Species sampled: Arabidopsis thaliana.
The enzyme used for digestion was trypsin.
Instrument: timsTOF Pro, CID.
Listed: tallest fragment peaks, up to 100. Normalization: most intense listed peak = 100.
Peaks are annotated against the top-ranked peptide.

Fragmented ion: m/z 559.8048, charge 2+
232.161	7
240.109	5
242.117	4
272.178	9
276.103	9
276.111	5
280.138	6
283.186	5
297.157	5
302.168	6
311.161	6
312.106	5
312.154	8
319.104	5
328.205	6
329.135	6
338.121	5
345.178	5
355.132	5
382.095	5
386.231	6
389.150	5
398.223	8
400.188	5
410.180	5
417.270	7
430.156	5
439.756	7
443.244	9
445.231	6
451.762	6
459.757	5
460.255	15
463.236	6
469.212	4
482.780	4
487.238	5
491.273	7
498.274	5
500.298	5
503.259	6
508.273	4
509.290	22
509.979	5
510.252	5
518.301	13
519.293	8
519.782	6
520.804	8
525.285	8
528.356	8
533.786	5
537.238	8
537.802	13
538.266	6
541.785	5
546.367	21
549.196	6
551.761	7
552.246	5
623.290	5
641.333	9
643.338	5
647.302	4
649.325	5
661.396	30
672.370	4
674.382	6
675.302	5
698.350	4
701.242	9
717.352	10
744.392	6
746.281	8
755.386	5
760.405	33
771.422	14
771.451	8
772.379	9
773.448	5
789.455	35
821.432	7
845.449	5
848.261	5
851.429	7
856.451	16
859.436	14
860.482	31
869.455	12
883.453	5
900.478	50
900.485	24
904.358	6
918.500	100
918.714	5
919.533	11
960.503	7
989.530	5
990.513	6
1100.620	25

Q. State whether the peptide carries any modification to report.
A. No, there is none to report.

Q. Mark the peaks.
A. 546.367 is y5 | 661.396 is y6 +D | 789.455 is y7 +Q | 918.500 is y8 +E | 459.757 is y8++ | 509.290 is y9++ +V | 528.356 is y5-H2O | 771.451 is y7-H2O | 386.231 is y7-H2O++ | 900.485 is y8-H2O

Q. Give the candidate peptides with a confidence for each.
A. TVEQDGKTIK [secure]

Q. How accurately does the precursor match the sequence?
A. By calculation the m/z is 559.8062, which means an error of -2.6 ppm.

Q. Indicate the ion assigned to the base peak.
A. m/z 918.500 is y8: the last 8 residues (EQDGKTIK), charge 1+.

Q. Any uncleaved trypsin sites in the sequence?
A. 1 missed, following K7.